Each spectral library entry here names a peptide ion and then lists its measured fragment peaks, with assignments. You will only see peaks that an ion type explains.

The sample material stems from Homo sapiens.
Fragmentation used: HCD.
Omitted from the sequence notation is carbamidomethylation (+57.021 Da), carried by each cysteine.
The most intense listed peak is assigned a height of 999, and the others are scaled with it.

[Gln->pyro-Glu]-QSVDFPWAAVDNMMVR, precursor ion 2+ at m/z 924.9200
<pre>
m/z 120.081 (470) [imm. F]
m/z 175.119 (230) [y1]
m/z 215.103 (79) [int. VD]
m/z 256.144 (318) [int. PW-28]
m/z 280.130 (100) [b3-18]
m/z 284.139 (269) [int. PW]
m/z 298.140 (274) [b3]
m/z 355.176 (295) [int. PWA]
m/z 385.171 (104) [a4]
m/z 413.167 (999) [b4]
m/z 426.213 (134) [int. PWAA]
m/z 560.233 (129) [b5]
m/z 645.309 (253) [y11^2+]
m/z 650.312 (269) [y5]
m/z 765.337 (281) [y6]
m/z 864.407 (263) [y7]
m/z 935.444 (482) [y8]
m/z 1006.482 (423) [y9]
m/z 1192.558 (143) [y10]
m/z 1289.610 (619) [y11]
</pre>
P(correct): 99%

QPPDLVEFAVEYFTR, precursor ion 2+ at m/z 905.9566
<pre>
m/z 136.075 (48) [imm. Y]
m/z 175.119 (81) [y1]
m/z 185.092 (51) [int. PD-28]
m/z 198.123 (62) [a2]
m/z 208.108 (678) [b2-18]
m/z 209.091 (157) [b2-17]
m/z 213.086 (519) [int. PD]
m/z 226.118 (26) [b2]
m/z 229.118 (34) [int. DL]
m/z 276.166 (38) [y2]
m/z 306.144 (38) [b3-17]
m/z 326.170 (164) [int. PDL]
m/z 420.187 (112) [b4-18]
m/z 421.171 (623) [b4-17]
m/z 423.232 (72) [y3]
m/z 425.239 (32) [int. PDLV]
m/z 534.255 (302) [b5-17]
m/z 586.298 (200) [y4]
m/z 633.323 (105) [b6-17]
m/z 715.339 (155) [y5]
m/z 762.369 (44) [b7-17]
m/z 814.409 (156) [y6]
m/z 841.924 (186) [y14^2+]
m/z 885.445 (274) [y7]
m/z 896.947 (999) [precursor-18^2+]
m/z 1032.513 (398) [y8]
m/z 1143.540 (69) [y9-18]
m/z 1161.556 (839) [y9]
m/z 1207.597 (33) [b11-18]
m/z 1260.626 (519) [y10]
m/z 1373.710 (218) [y11]
m/z 1488.741 (67) [y12]
m/z 1585.787 (964) [y13]
</pre>
P(correct): 99%

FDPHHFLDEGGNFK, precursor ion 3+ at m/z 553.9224
<pre>
m/z 110.071 (141) [imm. H]
m/z 120.081 (999) [imm. F]
m/z 129.102 (109) [y1-18]
m/z 130.086 (51) [y1-17]
m/z 147.112 (83) [y1]
m/z 235.108 (400) [a2]
m/z 235.118 (354) [int. PH]
m/z 263.102 (315) [b2]
m/z 294.180 (69) [y2]
m/z 372.177 (122) [int. PHH]
m/z 391.173 (64) [b6^2+]
m/z 466.557 (199) [y12^3+]
m/z 466.891 (204) [y12^3+ M+1]
m/z 505.230 (65) [b8^2+]
m/z 519.246 (82) [int. PHHF]
m/z 522.266 (210) [y5]
m/z 582.276 (250) [y10^2+]
m/z 633.297 (60) [y6-18]
m/z 650.806 (259) [y11^2+]
m/z 651.308 (336) [y6]
m/z 690.326 (81) [y12-18^2+]
m/z 699.331 (612) [y12^2+]
m/z 747.356 (73) [int. PHHFLD]
m/z 756.848 (66) [y13^2+]
m/z 766.335 (352) [y7]
m/z 879.420 (125) [y8]
m/z 1026.488 (179) [y9]
m/z 1163.547 (192) [y10]
</pre>
P(correct): 99%